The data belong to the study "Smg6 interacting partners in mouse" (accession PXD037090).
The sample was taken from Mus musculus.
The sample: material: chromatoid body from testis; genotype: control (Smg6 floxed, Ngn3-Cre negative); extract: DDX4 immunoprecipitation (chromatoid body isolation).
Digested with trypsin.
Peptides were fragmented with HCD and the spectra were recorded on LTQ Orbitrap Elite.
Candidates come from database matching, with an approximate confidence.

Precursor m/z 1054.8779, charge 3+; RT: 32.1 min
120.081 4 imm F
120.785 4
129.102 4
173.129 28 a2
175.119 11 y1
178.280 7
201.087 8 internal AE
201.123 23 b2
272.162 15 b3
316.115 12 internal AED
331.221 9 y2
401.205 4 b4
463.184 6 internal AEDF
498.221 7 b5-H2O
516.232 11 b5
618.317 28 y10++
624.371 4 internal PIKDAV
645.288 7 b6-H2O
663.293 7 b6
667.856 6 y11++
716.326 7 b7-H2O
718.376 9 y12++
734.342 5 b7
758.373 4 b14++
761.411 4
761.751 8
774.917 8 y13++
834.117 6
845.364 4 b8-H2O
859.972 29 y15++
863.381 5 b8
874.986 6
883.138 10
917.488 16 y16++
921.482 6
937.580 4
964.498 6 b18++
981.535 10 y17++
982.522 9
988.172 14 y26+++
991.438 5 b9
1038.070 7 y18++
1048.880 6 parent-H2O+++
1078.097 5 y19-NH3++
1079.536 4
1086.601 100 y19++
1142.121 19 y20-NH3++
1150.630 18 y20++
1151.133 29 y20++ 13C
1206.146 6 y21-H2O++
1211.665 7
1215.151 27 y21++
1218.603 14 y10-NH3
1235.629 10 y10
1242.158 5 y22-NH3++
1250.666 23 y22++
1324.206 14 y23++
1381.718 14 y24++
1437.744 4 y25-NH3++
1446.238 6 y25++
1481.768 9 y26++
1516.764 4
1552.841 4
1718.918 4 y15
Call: SLAEDFAEQPIKDAVITVPAFFNQAERR
How sure: 99%
Molecular formula: C142H220N38O44
Error: -0.9 ppm
Explained intensity: 88%
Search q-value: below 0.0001
Protein: Hypoxia up-regulated protein 1 (Hyou1, Q9JKR6)
Residues: 159-186
Protein's organism: Mus musculus
Neutral mass: 3161.612 Da